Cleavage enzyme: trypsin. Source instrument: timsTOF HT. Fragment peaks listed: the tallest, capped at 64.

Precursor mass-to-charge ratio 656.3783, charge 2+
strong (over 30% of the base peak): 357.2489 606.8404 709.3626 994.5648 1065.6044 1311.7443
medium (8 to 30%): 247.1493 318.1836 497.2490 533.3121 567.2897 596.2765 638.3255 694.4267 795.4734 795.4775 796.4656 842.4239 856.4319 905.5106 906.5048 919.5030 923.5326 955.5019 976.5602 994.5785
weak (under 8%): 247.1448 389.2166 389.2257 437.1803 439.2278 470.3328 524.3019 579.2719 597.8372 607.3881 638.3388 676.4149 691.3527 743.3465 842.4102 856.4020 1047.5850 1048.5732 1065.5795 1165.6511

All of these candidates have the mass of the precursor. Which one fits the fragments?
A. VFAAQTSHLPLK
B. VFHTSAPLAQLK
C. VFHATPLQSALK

VFAAQTSHLPLK, choice A.

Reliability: 0.99
Peak labels: b2 (247.1448), b3 (318.1836), y3 (357.2489), b4 (389.2166), int(TSHL) (439.2278), y4 (470.3328), y10-H2O^2 (524.3019), y10^2 (533.3121), y11-H2O^2 (597.8372), y11^2 (606.8404), y5 (607.3881), y6-H2O (676.4149), y6 (694.4267), y7 (795.4734), b8 (842.4102), y8-H2O (905.5106), y8-NH3 (906.5048), y8 (923.5326), b9 (955.5019), y9-H2O (976.5602), y9 (994.5648), y10-H2O (1047.5850), y10-NH3 (1048.5732), y10 (1065.6044), b11 (1165.6511), p (1311.7443)